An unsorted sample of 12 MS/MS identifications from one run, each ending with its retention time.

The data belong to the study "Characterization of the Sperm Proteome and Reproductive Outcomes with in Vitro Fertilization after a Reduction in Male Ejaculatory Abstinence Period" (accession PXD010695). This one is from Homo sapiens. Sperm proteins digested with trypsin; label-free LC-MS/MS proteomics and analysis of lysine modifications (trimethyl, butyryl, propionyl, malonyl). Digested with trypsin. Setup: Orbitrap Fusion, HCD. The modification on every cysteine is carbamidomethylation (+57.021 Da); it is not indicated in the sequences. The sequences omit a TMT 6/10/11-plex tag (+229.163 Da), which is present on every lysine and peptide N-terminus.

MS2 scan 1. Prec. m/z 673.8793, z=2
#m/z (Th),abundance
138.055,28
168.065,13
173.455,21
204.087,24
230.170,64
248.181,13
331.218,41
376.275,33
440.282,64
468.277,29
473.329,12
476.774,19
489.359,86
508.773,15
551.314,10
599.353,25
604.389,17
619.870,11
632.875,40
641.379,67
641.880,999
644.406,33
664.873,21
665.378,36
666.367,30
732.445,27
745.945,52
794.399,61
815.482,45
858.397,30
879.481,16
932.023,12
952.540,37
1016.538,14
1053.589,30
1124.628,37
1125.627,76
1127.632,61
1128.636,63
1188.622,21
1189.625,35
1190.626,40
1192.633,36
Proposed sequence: THM[Oxidation]QDLK - 99%
Fragment matches:
230.170	whole tag
331.218	b1
376.275	y1
440.282	a2
468.277	b2
476.774	y6-CH4SO++
489.359	y2
508.773	y6++
551.314	b3-CH4SO
604.389	y3
641.880	parent-CH4SO++
664.873	parent-H2O++
732.445	y4
794.399	b5-CH4SO
815.482	y5-CH4SO
858.397	b5
879.481	y5
952.540	y6-CH4SO
1016.538	y6
RT: 10.8 min

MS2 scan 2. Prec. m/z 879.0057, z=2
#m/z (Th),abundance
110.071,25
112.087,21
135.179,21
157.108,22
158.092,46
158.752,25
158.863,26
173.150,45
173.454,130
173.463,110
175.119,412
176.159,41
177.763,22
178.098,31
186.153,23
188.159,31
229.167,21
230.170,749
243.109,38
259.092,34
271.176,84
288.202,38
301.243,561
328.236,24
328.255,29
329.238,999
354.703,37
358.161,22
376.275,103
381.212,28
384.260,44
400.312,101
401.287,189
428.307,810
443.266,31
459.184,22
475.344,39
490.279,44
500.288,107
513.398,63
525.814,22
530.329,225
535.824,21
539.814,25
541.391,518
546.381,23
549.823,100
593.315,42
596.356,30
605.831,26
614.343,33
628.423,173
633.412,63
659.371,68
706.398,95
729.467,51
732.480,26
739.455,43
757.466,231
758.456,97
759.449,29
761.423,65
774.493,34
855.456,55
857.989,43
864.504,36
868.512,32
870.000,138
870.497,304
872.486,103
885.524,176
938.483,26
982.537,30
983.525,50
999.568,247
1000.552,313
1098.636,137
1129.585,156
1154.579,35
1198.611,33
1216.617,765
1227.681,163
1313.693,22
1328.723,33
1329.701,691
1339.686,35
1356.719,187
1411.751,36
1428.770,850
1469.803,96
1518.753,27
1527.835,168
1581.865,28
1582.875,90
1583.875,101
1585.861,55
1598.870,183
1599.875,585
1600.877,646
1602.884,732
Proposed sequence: VVISEQNVEELLR - 99%
Fragment matches:
112.087	immonium R-NH3
157.108	y1-H2O
158.092	y1-NH3
175.119	y1
230.170	whole tag
243.109	internal-QN
259.092	internal-EE
271.176	y2-NH3
288.202	y2
301.243	a1
329.238	b1
358.161	internal-VEE
384.260	y3-NH3
400.312	a2
401.287	y3
428.307	b2
459.184	internal-SEQN
513.398	a3
530.329	y4
541.391	b3
628.423	b4
659.371	y5
729.467	a5
739.455	b5-H2O
757.466	b5
855.456	y7-NH3
870.000	parent-H2O++
870.497	parent-NH3++
872.486	y7
885.524	b6
982.537	b7-NH3
983.525	y8-NH3
999.568	b7
1098.636	b8
1129.585	y9
1198.611	y10-H2O
1216.617	y10
1227.681	b9
1328.723	a10
1329.701	y11
1339.686	b10-NH3
1356.719	b10
1411.751	y12-NH3
1428.770	y12
1469.803	b11
1582.875	b12
1583.875	b12 13C
RT: 32.7 min

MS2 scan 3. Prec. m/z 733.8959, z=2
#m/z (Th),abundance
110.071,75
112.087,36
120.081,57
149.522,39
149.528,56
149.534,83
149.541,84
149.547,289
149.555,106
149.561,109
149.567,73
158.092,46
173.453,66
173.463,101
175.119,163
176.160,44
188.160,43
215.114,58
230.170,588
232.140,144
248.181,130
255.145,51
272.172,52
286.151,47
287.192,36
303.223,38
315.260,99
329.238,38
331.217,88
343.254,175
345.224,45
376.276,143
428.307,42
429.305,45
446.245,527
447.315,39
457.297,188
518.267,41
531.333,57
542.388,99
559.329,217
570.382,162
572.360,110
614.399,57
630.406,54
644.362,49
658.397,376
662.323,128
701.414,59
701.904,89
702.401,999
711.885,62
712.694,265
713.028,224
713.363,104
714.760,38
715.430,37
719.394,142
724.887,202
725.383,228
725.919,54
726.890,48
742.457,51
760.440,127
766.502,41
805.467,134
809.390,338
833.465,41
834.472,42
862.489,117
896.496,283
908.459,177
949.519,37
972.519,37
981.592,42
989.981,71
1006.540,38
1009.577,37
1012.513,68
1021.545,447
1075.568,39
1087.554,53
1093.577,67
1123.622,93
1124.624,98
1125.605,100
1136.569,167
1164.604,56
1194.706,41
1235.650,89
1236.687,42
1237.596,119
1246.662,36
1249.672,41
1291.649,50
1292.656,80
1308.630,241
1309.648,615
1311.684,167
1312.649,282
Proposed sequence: TDLVFGSGSAAGR - 99%
Fragment matches:
112.087	immonium R-NH3
120.081	immonium F
158.092	y1-NH3
175.119	y1
215.114	y2-NH3
230.170	whole tag
232.140	y2
286.151	y3-NH3
303.223	a1
331.217	b1
446.245	b2
518.267	y6
531.333	a3
559.329	b3
630.406	a4
658.397	b4
662.323	y8
724.887	parent-H2O++
725.383	parent-NH3++
805.467	b5
809.390	y9
862.489	b6
908.459	y10
949.519	b7
1006.540	b8
1021.545	y11
1075.568	b9-H2O
1093.577	b9
1136.569	y12
1164.604	b10
1235.650	b11
Probable co-eluting peptide: LNIPVSQVNPR (2+, m/z 733.44): y2 272.172, b2 457.297, b3 570.382, b5 766.502, y8 896.496, b7 981.592, y9 1009.577, y10 1123.622, b9 1194.706
RT: 22.9 min

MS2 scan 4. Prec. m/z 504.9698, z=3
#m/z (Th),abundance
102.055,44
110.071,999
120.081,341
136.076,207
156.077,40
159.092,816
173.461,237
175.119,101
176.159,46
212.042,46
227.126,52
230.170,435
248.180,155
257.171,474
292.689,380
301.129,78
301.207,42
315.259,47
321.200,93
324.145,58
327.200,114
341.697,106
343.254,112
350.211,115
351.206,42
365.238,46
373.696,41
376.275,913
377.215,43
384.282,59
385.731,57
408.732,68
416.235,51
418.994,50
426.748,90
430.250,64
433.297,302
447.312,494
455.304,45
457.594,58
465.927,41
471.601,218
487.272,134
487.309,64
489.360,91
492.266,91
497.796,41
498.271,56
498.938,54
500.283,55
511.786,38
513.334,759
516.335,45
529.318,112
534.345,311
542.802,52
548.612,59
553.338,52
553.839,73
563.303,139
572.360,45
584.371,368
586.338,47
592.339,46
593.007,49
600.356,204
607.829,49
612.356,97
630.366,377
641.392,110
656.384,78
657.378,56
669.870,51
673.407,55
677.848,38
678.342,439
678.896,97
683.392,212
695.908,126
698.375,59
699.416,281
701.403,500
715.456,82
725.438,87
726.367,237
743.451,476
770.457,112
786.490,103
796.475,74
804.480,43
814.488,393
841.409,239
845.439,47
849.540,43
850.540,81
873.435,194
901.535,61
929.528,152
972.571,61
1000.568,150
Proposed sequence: QIDIMVAHK - 90%
Fragment matches:
110.071	immonium H
230.170	whole tag
257.171	y2++
292.689	y3++
376.275	y1
513.334	y2
584.371	y3
586.338	b3
901.535	a6
929.528	b6
972.571	a7
1000.568	b7
RT: 24.0 min

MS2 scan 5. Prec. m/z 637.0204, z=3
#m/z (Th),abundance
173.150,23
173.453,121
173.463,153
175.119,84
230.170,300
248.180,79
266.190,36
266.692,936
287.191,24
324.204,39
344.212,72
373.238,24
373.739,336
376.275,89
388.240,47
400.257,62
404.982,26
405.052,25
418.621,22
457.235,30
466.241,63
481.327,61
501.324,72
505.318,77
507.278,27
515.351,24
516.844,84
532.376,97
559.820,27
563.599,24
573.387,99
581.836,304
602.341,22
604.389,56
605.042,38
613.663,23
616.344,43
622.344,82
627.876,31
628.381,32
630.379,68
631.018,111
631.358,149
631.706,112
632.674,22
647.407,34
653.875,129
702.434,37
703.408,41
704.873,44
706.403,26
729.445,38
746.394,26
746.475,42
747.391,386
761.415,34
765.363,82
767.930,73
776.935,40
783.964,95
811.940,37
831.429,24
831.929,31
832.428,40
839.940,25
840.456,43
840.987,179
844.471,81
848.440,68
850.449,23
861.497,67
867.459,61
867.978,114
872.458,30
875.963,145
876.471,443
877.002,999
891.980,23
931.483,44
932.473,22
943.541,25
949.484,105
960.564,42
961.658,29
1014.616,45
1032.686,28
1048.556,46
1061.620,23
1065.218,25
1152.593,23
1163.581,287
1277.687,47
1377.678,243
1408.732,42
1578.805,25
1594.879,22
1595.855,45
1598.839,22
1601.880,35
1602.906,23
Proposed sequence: GTIMDTTVDVDKR - 99%
Fragment matches:
175.119	y1
230.170	whole tag
266.692	y2++
287.191	b1
324.204	y3++
373.739	y4++
388.240	b2
501.324	b3
515.351	y2-NH3
532.376	y2
581.836	y8++
630.379	y3-NH3
631.018	parent-H2O+++
631.358	parent-H2O+++ 13C
647.407	y3
704.873	y10++
729.445	y4-NH3
746.475	y4
747.391	b5
761.415	y11++
811.940	y12++
844.471	y5-NH3
848.440	b6
861.497	y5
867.978	b12++
931.483	b7-H2O
943.541	y6-NH3
949.484	b7
960.564	y6
1048.556	b8
1061.620	y7
1163.581	b9
1277.687	y9
1377.678	b11
1408.732	y10
RT: 21.2 min

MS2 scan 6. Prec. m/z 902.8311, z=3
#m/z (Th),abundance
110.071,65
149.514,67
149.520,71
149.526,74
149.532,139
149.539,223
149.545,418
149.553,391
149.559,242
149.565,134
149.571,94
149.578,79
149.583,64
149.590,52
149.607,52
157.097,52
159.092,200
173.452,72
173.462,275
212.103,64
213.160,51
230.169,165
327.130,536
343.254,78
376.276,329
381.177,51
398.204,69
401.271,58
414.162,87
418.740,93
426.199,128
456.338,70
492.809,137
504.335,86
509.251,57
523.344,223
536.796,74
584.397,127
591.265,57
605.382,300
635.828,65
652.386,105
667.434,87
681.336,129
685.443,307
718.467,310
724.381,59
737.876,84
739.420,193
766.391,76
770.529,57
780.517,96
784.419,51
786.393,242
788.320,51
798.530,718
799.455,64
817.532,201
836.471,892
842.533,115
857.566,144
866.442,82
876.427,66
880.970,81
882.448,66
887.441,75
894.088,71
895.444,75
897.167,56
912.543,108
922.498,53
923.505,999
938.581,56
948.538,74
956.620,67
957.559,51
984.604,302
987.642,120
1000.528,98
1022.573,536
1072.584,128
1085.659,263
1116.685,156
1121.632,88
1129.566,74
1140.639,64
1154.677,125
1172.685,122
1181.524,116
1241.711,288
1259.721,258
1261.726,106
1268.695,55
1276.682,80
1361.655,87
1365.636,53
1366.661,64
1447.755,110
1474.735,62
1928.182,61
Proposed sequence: LIQTIWTSSPNDVVSPSEFK - 99%
Fragment matches:
159.092	immonium W
212.103	internal-PN
230.169	whole tag
327.130	internal-PND
343.254	b1
376.276	y1
414.162	internal-SPND
418.740	y5++
426.199	internal-PNDV
456.338	b2
523.344	y2
584.397	b3
652.386	y3
667.434	b4-H2O
685.443	b4
724.381	y11++
739.420	y4
770.529	a5
780.517	b5-H2O
798.530	b5
836.471	y5
923.505	y6
984.604	b6
1022.573	y7
1085.659	b7
1121.632	y8
1154.677	b8-H2O
1172.685	b8
1241.711	b9-H2O
1259.721	b9
1447.755	y11
RT: 34.3 min

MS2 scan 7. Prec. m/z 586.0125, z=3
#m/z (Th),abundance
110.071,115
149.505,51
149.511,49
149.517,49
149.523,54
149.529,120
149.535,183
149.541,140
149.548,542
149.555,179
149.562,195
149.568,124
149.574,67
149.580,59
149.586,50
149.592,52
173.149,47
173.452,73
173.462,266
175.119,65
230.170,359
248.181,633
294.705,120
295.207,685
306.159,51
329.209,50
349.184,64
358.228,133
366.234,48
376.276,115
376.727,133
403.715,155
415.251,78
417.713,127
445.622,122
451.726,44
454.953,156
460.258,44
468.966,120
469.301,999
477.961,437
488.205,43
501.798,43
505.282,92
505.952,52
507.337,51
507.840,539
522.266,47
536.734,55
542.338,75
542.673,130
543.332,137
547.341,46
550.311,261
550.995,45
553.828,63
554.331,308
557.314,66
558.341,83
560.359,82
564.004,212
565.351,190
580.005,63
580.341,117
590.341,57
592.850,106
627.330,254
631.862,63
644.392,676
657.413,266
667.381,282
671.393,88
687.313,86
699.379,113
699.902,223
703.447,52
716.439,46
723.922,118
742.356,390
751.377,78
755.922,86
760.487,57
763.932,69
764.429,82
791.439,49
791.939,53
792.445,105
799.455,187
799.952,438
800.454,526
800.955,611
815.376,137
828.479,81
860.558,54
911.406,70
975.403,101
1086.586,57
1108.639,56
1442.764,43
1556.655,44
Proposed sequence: QGPDDKPPSK - 99%
Fragment matches:
230.170	whole tag
329.209	y4++
358.228	b1
376.276	y1
415.251	b2
507.840	y5++
543.332	y3-NH3
550.311	b6++
560.359	y3
565.351	y6++
580.005	parent-H2O+++
580.341	parent-NH3+++
627.330	b4
657.413	y4
671.393	y8++
699.902	y9++
742.356	b5
RT: 13.3 min

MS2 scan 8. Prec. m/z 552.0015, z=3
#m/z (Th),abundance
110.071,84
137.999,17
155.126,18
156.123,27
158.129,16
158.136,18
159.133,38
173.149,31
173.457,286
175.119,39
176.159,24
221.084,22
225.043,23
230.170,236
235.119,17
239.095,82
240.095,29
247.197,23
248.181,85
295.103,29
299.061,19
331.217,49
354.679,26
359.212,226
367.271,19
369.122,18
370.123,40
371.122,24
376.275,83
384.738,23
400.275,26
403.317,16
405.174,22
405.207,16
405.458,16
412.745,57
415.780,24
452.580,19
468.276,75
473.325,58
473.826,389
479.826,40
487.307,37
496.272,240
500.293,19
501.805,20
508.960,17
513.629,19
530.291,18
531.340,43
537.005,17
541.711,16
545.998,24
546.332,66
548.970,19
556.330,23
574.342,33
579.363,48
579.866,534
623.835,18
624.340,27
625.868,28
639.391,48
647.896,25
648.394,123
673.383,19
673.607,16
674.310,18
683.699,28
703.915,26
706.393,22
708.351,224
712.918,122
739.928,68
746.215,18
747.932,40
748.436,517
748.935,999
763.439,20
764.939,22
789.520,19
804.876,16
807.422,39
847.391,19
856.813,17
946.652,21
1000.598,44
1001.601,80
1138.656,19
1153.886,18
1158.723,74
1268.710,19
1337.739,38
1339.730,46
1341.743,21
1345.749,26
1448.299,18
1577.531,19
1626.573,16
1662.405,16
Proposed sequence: EHPDVNKK - 99%
Fragment matches:
110.071	immonium H
230.170	whole tag
331.217	a1
354.679	b4++
359.212	b1
367.271	y2++
376.275	y1
415.780	y3-NH3++
468.276	a2
473.826	y4++
496.272	b2
531.340	y5++
545.998	parent-H2O+++
579.866	y6++
639.391	y7-H2O++
648.394	y7++
708.351	b4
807.422	b5
946.652	y4
1158.723	y6
RT: 11.1 min

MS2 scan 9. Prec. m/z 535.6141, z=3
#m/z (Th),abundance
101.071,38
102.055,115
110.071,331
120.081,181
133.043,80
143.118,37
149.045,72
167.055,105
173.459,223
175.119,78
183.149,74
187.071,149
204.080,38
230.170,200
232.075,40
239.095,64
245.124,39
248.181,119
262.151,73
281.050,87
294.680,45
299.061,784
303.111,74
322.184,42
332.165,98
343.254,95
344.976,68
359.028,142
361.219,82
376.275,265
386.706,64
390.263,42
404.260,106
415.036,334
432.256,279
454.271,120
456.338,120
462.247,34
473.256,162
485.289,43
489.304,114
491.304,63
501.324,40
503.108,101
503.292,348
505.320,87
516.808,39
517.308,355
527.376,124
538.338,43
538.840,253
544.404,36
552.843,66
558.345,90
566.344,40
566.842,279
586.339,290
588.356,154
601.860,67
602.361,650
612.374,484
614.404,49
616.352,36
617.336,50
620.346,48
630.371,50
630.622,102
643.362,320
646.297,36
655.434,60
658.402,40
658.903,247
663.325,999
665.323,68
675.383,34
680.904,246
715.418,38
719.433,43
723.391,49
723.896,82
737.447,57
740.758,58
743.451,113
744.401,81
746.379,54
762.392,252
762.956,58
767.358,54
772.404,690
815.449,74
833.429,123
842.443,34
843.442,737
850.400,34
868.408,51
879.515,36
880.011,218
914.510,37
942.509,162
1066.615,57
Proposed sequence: EGGIGEAVCAAVSR - 99%
Fragment matches:
102.055	immonium E
133.043	immonium C(cam)
175.119	y1
230.170	whole tag
245.124	y2-NH3
262.151	y2
303.111	internal-CAA
332.165	y6++
361.219	y3
432.256	y4
473.256	b3
503.292	y5
558.345	a4
586.339	b4
643.362	b5
646.297	y6-NH3
663.325	y6
762.392	y7
772.404	b6
815.449	a7
833.429	y8
843.442	b7
914.510	a8
942.509	b8
RT: 24.5 min

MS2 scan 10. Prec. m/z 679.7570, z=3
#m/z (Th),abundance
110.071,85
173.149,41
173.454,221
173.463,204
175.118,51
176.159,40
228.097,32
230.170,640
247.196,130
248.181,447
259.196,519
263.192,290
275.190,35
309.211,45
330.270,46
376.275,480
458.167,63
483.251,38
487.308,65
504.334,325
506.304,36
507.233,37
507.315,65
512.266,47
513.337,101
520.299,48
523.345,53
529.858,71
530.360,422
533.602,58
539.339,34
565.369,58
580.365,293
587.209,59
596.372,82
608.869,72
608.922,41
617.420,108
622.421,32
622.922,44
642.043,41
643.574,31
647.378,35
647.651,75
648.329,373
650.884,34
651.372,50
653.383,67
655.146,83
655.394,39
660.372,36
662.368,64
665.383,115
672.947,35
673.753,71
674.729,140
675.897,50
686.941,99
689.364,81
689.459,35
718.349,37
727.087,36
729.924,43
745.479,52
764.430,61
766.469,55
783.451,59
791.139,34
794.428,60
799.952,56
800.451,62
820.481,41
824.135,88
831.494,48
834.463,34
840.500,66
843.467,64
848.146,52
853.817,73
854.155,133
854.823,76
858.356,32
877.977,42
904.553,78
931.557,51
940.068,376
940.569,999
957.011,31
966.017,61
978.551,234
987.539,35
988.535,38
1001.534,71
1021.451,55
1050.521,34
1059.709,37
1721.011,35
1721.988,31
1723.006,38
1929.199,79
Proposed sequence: KKDALESAMK - 95%
Fragment matches:
230.170	whole tag
376.275	y1
507.315	y2
530.360	b3++
622.421	b5++
622.922	b5++ 13C
647.378	y4-H2O
665.383	y4
673.753	parent-H2O+++
686.941	b6++
794.428	y5
831.494	b9++
978.551	y7
1059.709	b3
RT: 19.1 min

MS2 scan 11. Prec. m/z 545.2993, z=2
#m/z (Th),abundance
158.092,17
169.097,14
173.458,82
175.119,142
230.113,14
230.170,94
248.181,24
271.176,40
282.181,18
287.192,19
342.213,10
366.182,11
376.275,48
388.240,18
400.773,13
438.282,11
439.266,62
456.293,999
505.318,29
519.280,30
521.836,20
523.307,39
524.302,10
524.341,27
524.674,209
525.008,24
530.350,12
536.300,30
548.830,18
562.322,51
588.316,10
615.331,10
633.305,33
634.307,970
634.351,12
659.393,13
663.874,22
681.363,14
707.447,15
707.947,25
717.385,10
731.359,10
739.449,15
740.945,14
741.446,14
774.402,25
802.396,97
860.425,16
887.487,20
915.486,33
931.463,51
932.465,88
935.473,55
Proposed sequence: GTMDPALR - 99%
Fragment matches:
158.092	y1-NH3
169.097	internal-PA
175.119	y1
230.170	whole tag
271.176	y2-NH3
282.181	internal-PAL
287.192	b1
342.213	y3-NH3
388.240	b2
438.282	y4-H2O
439.266	y4-NH3
456.293	y4
519.280	b3
536.300	parent-H2O++
634.307	b4
731.359	b5
774.402	a6
802.396	b6
887.487	a7
915.486	b7
RT: 16.8 min

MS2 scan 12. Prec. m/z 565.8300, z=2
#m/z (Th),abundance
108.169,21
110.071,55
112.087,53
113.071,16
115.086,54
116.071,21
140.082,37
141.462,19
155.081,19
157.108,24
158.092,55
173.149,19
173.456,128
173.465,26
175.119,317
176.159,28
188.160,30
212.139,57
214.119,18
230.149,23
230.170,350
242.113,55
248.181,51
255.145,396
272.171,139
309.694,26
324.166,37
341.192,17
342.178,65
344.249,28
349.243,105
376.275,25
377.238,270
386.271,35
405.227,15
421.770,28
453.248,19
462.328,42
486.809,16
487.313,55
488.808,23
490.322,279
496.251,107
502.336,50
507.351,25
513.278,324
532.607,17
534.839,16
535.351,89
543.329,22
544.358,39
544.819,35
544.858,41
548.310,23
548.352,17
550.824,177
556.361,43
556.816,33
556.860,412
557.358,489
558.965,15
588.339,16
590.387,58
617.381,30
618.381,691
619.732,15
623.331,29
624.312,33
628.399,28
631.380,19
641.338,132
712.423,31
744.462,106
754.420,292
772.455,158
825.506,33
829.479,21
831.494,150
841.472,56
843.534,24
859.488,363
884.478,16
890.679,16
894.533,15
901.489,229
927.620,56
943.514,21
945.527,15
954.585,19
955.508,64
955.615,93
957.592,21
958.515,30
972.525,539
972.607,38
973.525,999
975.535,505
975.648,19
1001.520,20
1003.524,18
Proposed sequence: FLQPGSPR - 99%
Fragment matches:
112.087	immonium R-NH3
157.108	y1-H2O
158.092	y1-NH3
175.119	y1
230.170	whole tag
242.113	internal-PGS
255.145	y2-NH3
272.171	y2
341.192	y3-H2O
342.178	y3-NH3
349.243	a1
377.238	b1
462.328	a2
490.322	b2
496.251	y5-NH3
513.278	y5
590.387	a3
618.381	b3
623.331	y6-H2O
624.312	y6-NH3
641.338	y6
744.462	a5
754.420	y7
772.455	b5
831.494	a6
841.472	b6-H2O
859.488	b6
RT: 20.4 min